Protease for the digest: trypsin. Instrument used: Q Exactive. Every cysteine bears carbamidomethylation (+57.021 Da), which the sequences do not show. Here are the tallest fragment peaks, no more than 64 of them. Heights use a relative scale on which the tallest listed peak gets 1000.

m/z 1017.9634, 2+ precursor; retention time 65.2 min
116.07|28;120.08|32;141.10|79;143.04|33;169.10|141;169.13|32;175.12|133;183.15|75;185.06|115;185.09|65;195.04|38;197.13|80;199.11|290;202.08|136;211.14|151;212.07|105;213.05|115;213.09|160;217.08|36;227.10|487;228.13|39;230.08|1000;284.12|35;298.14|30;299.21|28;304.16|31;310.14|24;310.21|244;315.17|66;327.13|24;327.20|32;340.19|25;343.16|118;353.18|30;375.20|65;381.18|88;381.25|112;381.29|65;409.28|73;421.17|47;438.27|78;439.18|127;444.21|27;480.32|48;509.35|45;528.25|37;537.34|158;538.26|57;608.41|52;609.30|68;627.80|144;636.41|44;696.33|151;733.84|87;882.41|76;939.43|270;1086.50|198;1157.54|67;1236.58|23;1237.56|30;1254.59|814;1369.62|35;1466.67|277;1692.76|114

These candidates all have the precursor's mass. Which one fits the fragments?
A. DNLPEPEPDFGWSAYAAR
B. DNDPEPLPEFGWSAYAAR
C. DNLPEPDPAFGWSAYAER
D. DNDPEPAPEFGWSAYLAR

Choose C, DNLPEPDPAFGWSAYAER. Number of matched b and y ions: 7 for A, 5 for B, 18 for C and 2 for D.

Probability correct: 0.99
Peaks accounted for: 175.12: y1, 304.16: y2, 375.20: y3, 538.26: y4, 609.30: y5, 696.33: y6, 882.41: y7, 939.43: y8, 1086.50: y9, 1157.54: y10, 1254.59: y11, 627.80: y11 2+, 1369.62: y12, 1466.67: y13, 733.84: y13 2+, 1692.76: y15, 230.08: b2, 343.16: b3, 1236.58: y11-H2O, 1237.56: y11-NH3, 212.07: b2-H2O, 213.05: b2-NH3, 202.08: a2, 315.17: a3, 141.10: internal PA-CO, 169.10: internal PA, 183.15: internal LP-CO, 185.09: internal PD-CO, 199.11: internal PE-CO, 211.14: internal LP, 213.09: internal PD, 227.10: internal PE, 228.13: internal NL, 284.12: internal DPA, 310.14: internal PDP, 340.19: internal LPE, 381.18: internal PDPA, 439.18: internal PEPD, 528.25: internal PDPAF, 120.08: immonium F